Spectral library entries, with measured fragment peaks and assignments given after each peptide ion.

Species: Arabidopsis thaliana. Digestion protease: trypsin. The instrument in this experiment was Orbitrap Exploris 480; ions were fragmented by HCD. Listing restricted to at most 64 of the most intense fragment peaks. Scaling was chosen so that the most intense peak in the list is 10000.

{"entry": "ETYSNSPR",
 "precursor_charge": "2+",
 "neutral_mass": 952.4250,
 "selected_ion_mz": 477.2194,
 "peak_mz": [120.0807, 127.0867, 129.1023, 130.0866, 131.0809, 134.0604, 136.0394, 136.0757, 140.0703, 145.0971, 147.1128, 154.0495, 158.0930, 166.0610, 169.0973, 171.0765, 173.0916, 175.1192, 183.1131, 185.0923, 187.1071, 187.1433, 218.1493, 225.0994, 227.1030, 232.1404, 244.1640, 249.0965, 252.1092, 255.1452, 258.1442, 267.1102, 272.1720, 294.1809, 308.1570, 319.6675, 322.1862, 341.1476, 347.1671, 349.1697, 359.2043, 370.7196, 389.2144, 444.2433, 456.2260, 459.2556, 473.2458, 526.2266, 531.7338, 539.7477, 543.2548, 560.2784, 572.2475, 603.3234, 612.3354, 615.3104, 628.2697, 659.3100, 666.3198, 711.3112, 718.3492, 723.3415, 739.3413, 854.3636],
 "abundance": [1288, 579, 10000, 2507, 464, 487, 443, 4636, 629, 882, 3345, 718, 459, 503, 595, 469, 831, 2249, 417, 988, 1087, 540, 895, 525, 729, 849, 490, 424, 632, 512, 474, 473, 415, 1121, 475, 469, 760, 499, 743, 412, 518, 912, 524, 1216, 564, 478, 1070, 477, 431, 700, 486, 2354, 525, 513, 2625, 1744, 596, 2067, 693, 429, 1476, 1749, 583, 465],
 "assignment": ["", "", "", "", "", "", "", "imm Y", "", "", "", "", "y1-NH3", "", "", "", "", "y1", "", "", "", "", "", "", "", "", "", "", "", "y2-NH3", "", "", "y2", "", "", "", "", "", "", "", "y3", "", "", "", "", "", "y4", "", "", "", "y5-NH3", "y5", "", "", "", "", "", "", "", "", "", "y6", "", ""]}
Confidence: 0.99